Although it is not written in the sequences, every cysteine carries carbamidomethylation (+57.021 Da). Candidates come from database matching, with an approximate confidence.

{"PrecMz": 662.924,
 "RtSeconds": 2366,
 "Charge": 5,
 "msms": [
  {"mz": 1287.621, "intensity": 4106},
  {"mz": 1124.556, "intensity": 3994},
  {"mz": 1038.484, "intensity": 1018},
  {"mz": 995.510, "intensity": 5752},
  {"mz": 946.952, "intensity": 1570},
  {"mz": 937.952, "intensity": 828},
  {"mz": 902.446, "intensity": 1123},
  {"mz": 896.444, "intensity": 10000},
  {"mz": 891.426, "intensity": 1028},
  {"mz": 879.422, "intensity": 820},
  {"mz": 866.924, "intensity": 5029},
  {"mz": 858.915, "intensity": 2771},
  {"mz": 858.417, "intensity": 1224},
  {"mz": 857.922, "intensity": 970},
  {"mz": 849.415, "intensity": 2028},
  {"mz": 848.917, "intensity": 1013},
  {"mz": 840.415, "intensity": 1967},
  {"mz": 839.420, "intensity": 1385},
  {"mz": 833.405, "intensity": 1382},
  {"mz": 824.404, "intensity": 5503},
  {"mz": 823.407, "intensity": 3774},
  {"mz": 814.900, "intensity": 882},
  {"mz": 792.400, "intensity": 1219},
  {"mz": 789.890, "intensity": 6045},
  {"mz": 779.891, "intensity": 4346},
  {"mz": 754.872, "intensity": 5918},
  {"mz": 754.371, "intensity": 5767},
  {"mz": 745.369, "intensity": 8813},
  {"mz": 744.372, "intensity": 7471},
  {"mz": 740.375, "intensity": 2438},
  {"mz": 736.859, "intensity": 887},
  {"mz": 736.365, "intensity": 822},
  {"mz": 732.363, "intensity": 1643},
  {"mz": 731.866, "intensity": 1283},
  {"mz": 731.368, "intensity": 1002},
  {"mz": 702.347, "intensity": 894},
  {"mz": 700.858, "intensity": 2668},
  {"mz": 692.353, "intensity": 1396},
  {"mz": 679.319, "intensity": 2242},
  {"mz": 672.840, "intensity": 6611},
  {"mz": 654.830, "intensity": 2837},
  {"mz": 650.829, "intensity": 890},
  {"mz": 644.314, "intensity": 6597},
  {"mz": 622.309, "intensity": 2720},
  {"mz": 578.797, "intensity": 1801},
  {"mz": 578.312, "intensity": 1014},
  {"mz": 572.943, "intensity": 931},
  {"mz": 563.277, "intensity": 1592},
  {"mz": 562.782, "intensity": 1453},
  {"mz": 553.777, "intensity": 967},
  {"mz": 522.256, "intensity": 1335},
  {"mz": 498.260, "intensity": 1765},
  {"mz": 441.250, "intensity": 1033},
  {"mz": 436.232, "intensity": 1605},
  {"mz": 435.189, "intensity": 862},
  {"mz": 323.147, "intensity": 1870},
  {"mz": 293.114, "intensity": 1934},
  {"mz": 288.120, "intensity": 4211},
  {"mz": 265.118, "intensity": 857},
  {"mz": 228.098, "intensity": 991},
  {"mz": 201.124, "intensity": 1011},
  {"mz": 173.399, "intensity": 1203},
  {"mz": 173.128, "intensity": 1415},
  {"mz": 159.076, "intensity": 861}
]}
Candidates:
1. ANHLADGIGGHLSTYASSASLYEVGFNHFFK | 0.99
Formula: C151H216N40O45; Explained intensity: 81%; From protein: Pyruvate dehydrogenase E1 component (aceE, A0A0D8FY29); Observed mass: 3309.584 Da; Order not fixed by the main ion series: A1-H3, A5-G7, G9-H11, F29-K31
Interpreted peaks: y7+ = 896.444, b15-H2O++ = 745.369, y12++ = 744.372, b14++ = 672.840, y10++ = 644.314, b16++ = 789.890, b15++ isotope = 754.872, b15++ = 754.371, y8+ = 995.510, b17-H2O++ = 824.404, y15++ = 866.924, y13++ = 779.891, y10+ = 1287.621, y9+ = 1124.556, y14++ = 823.407, b13++ = 622.309, y11++ = 700.858, b7+ = 679.319, y23+++ = 840.415, int(YE) = 293.114, b3+ = 323.147, b12++ = 578.797, y8++ = 498.260, b4+ = 436.232, b20-H2O++ = 946.952, y9++ = 562.782, int(LS-CO) = 173.128, y5+ = 692.353, y6+ = 839.420, b17++ = 833.405, b11++ = 522.256, y15-NH3++ = 858.417, b8+ = 792.400, y16++ = 902.446, y3+ = 441.250, y4+ = 578.312, int(LS) = 201.124, y15-H2O++ = 857.922, y9-H2O++ = 553.777, y14-NH3++ = 814.900, int(AS) = 159.076, int(TY) = 265.118, y7-NH3+ = 879.422

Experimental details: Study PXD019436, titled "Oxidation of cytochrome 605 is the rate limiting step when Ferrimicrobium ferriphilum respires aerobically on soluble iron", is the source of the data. Species sampled: Ferrimicrobium acidiphilum DSM 19497. The sample: run type: fraction series; strain: DSM 19497; material: cells; fraction: basic reverse phase fraction 05. Cleaved with trypsin. How were the spectra acquired? On Orbitrap Fusion, using HCD.